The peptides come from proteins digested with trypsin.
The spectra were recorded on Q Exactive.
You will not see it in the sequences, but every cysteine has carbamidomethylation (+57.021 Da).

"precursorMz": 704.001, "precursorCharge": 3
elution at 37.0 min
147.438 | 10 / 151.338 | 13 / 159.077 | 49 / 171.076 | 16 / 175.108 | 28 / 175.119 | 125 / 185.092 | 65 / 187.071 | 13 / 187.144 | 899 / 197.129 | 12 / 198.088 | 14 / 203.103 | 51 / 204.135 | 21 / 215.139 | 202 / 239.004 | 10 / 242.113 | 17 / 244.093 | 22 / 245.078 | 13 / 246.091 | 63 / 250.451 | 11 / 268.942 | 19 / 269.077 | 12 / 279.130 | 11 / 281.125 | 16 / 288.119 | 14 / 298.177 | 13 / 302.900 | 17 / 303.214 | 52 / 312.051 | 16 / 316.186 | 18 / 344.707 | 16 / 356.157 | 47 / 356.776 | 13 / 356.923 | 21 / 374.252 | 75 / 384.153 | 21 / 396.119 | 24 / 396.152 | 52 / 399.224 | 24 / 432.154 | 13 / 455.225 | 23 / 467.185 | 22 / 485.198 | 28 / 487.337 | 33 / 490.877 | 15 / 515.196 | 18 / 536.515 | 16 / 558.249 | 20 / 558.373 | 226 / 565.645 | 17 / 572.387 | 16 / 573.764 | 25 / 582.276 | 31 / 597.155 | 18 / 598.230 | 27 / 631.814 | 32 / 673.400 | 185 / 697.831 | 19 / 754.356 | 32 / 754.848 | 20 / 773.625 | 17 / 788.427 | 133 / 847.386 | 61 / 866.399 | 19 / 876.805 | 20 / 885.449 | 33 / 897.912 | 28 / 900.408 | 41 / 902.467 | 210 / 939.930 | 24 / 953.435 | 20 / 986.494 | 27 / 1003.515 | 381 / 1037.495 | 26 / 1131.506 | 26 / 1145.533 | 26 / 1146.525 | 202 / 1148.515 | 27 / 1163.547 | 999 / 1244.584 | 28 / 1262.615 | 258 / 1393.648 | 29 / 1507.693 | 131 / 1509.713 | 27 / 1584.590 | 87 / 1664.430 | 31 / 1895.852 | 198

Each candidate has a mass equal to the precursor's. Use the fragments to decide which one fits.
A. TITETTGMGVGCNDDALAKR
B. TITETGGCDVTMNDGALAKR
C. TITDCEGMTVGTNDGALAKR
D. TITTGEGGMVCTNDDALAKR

D, that is, TITTGEGGMVCTNDDALAKR.

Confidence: 99%
Identified fragments: 159.08 internal-TG, 175.11 internal-TT-CO, 175.12 y1, 185.09 internal-TT-H2O, 187.07 internal-GE, 187.14 a2, 197.13 b2-H2O, 203.10 internal-TT, 215.14 b2, 244.09 internal-GEG, 246.09 internal-GGM, 288.12 internal-TGE, 298.18 b3-H2O, 303.21 y2, 316.19 b3, 374.25 y3, 399.22 b4-H2O, 487.34 y4, 558.37 y5, 573.76 y10-NH3^2, 582.28 y10^2, 631.81 y11^2, 673.40 y6, 754.36 y14^2, 788.43 y7, 847.39 y16^2, 885.45 y8-NH3, 897.91 y17^2, 902.47 y8, 939.93 y18-NH3^2, 986.49 y9-NH3, 1003.52 y9, 1145.53 y10-H2O, 1146.53 y10-NH3, 1163.55 y10, 1262.62 y11, 1393.65 y12, 1507.69 y14, 1895.85 y18